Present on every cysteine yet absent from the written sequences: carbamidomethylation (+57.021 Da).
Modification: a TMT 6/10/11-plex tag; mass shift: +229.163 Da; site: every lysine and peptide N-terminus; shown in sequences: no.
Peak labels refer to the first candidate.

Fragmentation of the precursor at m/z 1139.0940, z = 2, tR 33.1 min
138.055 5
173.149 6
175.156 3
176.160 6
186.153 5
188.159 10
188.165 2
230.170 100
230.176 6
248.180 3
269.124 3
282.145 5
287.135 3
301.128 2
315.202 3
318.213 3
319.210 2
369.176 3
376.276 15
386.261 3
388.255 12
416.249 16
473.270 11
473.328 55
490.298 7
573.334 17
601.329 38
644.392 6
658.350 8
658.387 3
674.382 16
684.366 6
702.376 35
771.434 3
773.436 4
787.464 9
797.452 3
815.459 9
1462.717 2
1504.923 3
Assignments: tag ion at 230.170; int GNP at 269.124; int GQT at 287.135; y1+ at 376.276; a1+ at 388.255; b1+ at 416.249; b2+ at 473.270; y2+ at 473.328; a3+ at 573.334; b3+ at 601.329; y4+ at 644.392; a4+ at 674.382; b4-H2O+ at 684.366; b4+ at 702.376; y5+ at 773.436; a5+ at 787.464; b5-H2O+ at 797.452; b5+ at 815.459; y12+ at 1462.717
Match: WGQTLPTTSSTDEGNPK
Assignment confidence: 0.99
Modifications: only the fixed ones
Elemental formula: C93[13C]8H159N23[15N]2O34
Calculated monoisotopic mass: 2276.1690 Da
Error: +1.9 ppm
Bonds covered: 9 of 16
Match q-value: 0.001

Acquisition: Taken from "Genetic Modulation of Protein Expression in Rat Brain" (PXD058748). Material from Rattus norvegicus was analysed. Sample details: material: whole brain. The enzyme used for digestion was trypsin. Instrument = Orbitrap Fusion; fragmentation = HCD.